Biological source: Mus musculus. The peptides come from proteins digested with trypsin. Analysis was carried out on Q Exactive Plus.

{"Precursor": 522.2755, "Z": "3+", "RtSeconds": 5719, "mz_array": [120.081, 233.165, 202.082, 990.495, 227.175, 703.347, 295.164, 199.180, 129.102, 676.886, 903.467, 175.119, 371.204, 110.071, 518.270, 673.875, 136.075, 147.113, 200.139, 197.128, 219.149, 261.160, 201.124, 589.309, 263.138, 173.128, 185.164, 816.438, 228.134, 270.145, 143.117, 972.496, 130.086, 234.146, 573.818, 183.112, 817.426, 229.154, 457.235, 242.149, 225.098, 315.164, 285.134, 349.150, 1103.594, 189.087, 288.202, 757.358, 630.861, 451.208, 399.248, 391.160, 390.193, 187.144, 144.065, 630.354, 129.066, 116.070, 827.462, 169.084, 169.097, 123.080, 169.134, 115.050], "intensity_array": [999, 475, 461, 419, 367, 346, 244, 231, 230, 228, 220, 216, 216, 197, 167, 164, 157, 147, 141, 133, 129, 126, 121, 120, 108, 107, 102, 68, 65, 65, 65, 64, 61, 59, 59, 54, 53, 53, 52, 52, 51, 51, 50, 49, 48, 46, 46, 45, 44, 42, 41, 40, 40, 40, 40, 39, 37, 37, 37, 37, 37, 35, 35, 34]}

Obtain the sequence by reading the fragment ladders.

Precursor (3+) at m/z 522.2755: neutral mass 1563.805 Da.

Reading the y ions from the C-terminus, with water plus a proton (19.018) as the start:
y1 147.113: +128.095 = K
y2 234.146: +87.033 = S
y3 371.204: +137.058 = H
y4 518.270: +147.066 = F
y5 589.309: +71.039 = A
y6 703.347: +114.038 = N
y7 816.438: +113.091 = L/I
y8 903.467: +87.029 = S
y9 990.495: +87.028 = S
y10 1103.594: +113.099 = L/I
Delta (MH+ - last y): 461.22 = an unassigned stretch

Together the steps give <461.22>LSSLNAFHSK, with each open stretch written as its mass. L = Leu or Ile.

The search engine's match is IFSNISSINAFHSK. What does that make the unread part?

461.22 = IFSN (calculated 461.227)
Whole peptide: calculated 1563.805 Da, measured 1563.805.

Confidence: 0.99
Fragment ions: 147.113 y1; 234.146 y2; 371.204 y3; 518.270 y4; 589.309 y5; 703.347 y6; 816.438 y7; 903.467 y8; 990.495 y9; 1103.594 y10; 261.160 b2; 129.102 y1-H2O; 130.086 y1-NH3; 972.496 y9-H2O; 233.165 a2; 173.128 internal-IS-CO; 183.112 internal-IS-H2O; 200.139 internal-NI-CO; 201.124 internal-IS; 202.082 internal-SN; 225.098 internal-HS; 228.134 internal-NI; 285.134 internal-FH; 315.164 internal-SNI; 349.150 internal-FSN; 110.071 H immonium; 120.081 F immonium